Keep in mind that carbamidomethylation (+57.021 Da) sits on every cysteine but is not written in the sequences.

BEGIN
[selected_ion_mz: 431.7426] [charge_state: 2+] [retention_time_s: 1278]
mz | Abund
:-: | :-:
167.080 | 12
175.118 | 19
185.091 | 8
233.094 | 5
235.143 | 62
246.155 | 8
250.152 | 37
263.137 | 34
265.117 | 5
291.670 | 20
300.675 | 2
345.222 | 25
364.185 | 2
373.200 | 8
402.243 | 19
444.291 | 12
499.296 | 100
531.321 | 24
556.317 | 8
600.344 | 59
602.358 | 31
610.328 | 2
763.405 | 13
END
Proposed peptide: VYTPGVAR, almost certain, 99%
Modifications: none; Formula: C39H63N11O11; Theoretical neutral mass: 861.4709 Da; Mass error: -0.2 ppm; Observed mass: 861.471 Da; Residues the ladder does not order: none
What each peak is: y1 = 175.118 | a2 = 235.143 | y2 = 246.155 | y5^2+ = 250.152 | b2 = 263.137 | internal YT = 265.117 | y6-18^2+ = 291.670 | y6^2+ = 300.675 | y3 = 345.222 | b3 = 364.185 | y7-18^2+ = 373.200 | y4 = 402.243 | y5 = 499.296 | y6 = 600.344 | y7 = 763.405

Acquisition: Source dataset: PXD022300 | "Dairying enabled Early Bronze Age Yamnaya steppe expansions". For digestion, trypsin was used. Spectra were acquired on Q Exactive HF.